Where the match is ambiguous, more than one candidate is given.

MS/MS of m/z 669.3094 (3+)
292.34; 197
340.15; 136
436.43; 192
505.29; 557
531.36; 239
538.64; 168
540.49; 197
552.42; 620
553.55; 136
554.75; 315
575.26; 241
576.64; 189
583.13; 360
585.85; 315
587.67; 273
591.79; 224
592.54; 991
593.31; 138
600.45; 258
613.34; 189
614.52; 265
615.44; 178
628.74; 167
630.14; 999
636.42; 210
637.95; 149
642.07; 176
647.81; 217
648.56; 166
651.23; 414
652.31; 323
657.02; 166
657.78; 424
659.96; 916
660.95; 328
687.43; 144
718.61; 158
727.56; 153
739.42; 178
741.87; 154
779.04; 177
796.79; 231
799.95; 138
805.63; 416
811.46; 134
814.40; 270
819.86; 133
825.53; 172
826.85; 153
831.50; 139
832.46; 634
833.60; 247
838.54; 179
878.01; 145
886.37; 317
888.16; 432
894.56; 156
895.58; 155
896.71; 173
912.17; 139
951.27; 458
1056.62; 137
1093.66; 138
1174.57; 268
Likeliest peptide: ELDEINNQM[+15.9949]APPLQYQS, low, 60%; else another sequence or form, low, 40%
Fragment assignments:
  832.46 y7
  600.45 b5
  552.42 b9^2
  1174.57 b10
  587.67 b10^2
  636.42 b11^2
  805.63 b14^2
  951.27 b16^2
  814.40 y7-H2O
  340.15 b3-H2O
  811.46 b7-NH3
  878.01 b15-H2O^2
  833.60 y7 iso1

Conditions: The study covers Bathymodiolus thermophilus and Bathymodiolus azoricus. Conditions of this sample: material: gill tissue. Proteins were digested with trypsin. The fragment scans are low resolution (about ±0.5 m/z).